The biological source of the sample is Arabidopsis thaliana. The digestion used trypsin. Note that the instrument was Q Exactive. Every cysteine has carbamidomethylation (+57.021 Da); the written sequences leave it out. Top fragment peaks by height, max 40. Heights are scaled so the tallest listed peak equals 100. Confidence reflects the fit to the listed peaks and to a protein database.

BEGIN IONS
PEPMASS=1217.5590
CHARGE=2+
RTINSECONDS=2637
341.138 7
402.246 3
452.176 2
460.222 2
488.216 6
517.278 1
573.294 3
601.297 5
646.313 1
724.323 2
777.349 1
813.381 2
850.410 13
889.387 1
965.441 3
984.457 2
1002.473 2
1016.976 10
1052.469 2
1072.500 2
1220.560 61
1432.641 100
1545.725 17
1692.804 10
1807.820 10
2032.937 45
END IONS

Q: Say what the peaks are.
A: [(402.246, "y3"), (517.278, "y4"), (646.313, "y5"), (850.410, "y7"), (965.441, "y8"), (1052.469, "y9"), (1220.560, "y11"), (1432.641, "y13"), (1545.725, "y14"), (1692.804, "y15"), (1807.820, "y16"), (2032.937, "y18"), (1016.976, "y18++"), (889.387, "b7"), (1002.473, "b8"), (984.457, "b8-H2O"), (488.216, "int PQDF"), (601.297, "int PQDFL")]

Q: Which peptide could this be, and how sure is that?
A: SWQPQDFLPDPASDGFEDQVR (0.99)